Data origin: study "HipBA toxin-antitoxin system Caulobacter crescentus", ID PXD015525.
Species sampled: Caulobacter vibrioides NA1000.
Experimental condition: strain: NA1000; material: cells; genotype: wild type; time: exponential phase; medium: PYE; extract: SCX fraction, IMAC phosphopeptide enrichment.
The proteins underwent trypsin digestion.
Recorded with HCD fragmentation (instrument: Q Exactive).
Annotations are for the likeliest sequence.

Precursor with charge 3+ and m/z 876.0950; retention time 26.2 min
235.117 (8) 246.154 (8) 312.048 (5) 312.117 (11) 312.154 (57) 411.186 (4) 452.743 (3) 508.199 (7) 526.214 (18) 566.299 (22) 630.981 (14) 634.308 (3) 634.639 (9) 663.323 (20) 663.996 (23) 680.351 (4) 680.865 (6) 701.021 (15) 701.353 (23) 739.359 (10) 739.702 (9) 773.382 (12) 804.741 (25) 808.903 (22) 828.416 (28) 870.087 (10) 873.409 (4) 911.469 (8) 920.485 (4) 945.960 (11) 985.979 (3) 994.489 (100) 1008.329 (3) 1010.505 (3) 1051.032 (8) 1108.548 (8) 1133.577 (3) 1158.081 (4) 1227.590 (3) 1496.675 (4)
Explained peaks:
  235.117 int PH
  246.154 y2
  312.117 b3
  312.154 int PVD
  411.186 b4
  508.199 b5-H2O
  526.214 b5
  566.299 y10 2+
  680.351 y12 2+
  773.382 y14 2+
  804.741 y22 3+
  808.903 y15 2+
  828.416 y23 3+
  870.087 precursor-H2O 3+
  873.409 b8
  945.960 y17 2+
  985.979 y18-NH3 2+
  994.489 y18 2+
  1051.032 y19 2+
  1108.548 y20 2+
  1158.081 y21 2+
Peptide call: [+27.9949]-DAPVDLPHHAGELDVEREMAGLAR [35%]
Observed mass: 2625.263 Da